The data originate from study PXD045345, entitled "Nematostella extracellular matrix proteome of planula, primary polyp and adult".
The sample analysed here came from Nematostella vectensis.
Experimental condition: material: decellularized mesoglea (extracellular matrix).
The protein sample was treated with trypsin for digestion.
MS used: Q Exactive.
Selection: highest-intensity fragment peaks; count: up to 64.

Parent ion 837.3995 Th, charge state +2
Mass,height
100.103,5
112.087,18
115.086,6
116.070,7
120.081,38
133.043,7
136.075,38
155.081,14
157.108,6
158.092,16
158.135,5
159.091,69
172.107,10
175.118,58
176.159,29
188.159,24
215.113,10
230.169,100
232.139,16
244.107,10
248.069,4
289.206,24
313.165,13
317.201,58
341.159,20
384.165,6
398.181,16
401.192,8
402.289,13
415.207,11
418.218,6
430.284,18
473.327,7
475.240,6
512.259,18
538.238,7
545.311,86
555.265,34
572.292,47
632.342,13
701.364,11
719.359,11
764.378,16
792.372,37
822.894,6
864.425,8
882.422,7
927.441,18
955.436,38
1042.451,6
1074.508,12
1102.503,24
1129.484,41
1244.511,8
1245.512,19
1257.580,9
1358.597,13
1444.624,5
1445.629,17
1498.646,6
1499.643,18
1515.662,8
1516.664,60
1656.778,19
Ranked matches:
  (tmt)-SLDSC(cam)YFPGWGR | 0.99
Modified residues: a TMT 6/10/11-plex tag on the N-terminus and carbamidomethylation on C5; Precursor mass error: -1.6 ppm; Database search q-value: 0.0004; Observed mass: 1672.784 Da
Peaks accounted for:
y1 +R: 175.118
y2 +G: 232.139
y3 +W: 418.218
y4 +G: 475.240
y5 +P: 572.292
y6 +F: 719.359
y7 +Y: 882.422
y8 +C(cam): 1042.451
y9 +S: 1129.484
y10 +D: 1244.511
b1 +(tmt)-S: 317.201
b2 +L: 430.284
b3 +D: 545.311
b4 +S: 632.342
b5 +C(cam): 792.372
b6 +Y: 955.436
b7 +F: 1102.503
y1-H2O: 157.108
y1-NH3: 158.092
y2-NH3: 215.113
y3-NH3: 401.192
y5-NH3: 555.265
a1: 289.206
a2: 402.289
a5: 764.378
a6: 927.441
a7: 1074.508
internal PG: 155.081
internal GW: 244.107
internal SC(cam): 248.069
internal PGW: 341.159
internal PGWG: 398.181
R-NH3 immonium: 112.087
F immonium: 120.081
C(cam) immonium: 133.043
Y immonium: 136.075
W immonium: 159.091
whole tag: 230.169